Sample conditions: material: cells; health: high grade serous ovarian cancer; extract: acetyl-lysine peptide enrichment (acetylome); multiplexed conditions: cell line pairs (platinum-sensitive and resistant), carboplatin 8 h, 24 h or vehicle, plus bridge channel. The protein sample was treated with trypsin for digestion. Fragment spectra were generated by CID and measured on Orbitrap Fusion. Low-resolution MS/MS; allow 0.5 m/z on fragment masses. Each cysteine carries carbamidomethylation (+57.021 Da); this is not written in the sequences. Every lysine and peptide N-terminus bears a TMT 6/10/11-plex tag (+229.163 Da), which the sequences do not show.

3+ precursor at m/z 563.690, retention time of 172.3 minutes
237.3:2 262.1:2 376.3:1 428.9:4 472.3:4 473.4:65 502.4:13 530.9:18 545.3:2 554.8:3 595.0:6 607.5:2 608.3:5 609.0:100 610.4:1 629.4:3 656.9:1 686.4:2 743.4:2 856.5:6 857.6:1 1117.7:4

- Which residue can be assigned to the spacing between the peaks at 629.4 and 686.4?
  Observed 57.0, residue mass 57.0, matched to glycine (G).

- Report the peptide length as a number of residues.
  12 residues long.

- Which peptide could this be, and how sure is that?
  * GVLLMLFGGVPK | confident, 99%

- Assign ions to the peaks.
  237.3  y2²⁺
376.3  y1
428.9  b6²⁺
473.4  y2
502.4  b7²⁺
530.9  b8²⁺
609.0  b10²⁺
629.4  y4
686.4  y5
743.4  b5
856.5  b6
857.6  b6 M+1
1117.7  b9